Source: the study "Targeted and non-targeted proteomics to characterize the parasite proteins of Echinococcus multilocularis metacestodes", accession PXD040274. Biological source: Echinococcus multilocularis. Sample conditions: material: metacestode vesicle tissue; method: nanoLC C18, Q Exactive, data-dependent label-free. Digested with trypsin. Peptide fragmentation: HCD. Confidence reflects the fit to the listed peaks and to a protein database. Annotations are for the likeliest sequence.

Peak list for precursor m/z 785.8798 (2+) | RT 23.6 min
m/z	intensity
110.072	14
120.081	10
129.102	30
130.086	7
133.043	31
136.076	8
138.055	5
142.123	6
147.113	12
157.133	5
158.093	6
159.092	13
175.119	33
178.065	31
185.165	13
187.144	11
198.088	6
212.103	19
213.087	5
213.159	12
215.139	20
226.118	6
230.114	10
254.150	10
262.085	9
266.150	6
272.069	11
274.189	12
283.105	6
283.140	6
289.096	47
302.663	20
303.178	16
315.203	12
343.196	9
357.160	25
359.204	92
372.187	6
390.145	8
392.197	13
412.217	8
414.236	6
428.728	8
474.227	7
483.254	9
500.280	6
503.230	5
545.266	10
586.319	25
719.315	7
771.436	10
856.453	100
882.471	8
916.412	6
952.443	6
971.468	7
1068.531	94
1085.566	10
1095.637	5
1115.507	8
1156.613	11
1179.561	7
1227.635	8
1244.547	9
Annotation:
  856.453 y_8
  1068.531 y_10
  359.204 y_3
  289.096 internal-C(+57.02)Q
  175.119 y_1
  133.043 immonium C(cam)
  357.160 b_3-H2O
  215.139 b_2
  187.144 a_2
  545.266 y_5
  262.085 internal-TC(+57.02)
  390.145 internal-TC(+57.02)Q
  428.728 y_8(2+)
  474.227 y_4
  1179.561 y_11-NH3
  971.468 y_9
  226.118 internal-QP
  158.093 y_1-NH3
  503.230 b_4
  213.087 internal-PD
First choice: LTC(+57.02)QPDPTLADPSR
Posterior probability: 99%
Mods: carbamidomethylation on C3
Elemental formula: C65H107N19O24S
Precursor error: -0.4 ppm
Explained intensity: 53%
Bonds covered: 8 of 13
Species: Echinococcus multilocularis
Residues the ladder does not order: L1-T2, C3-Q4, P7-L9, P12-S13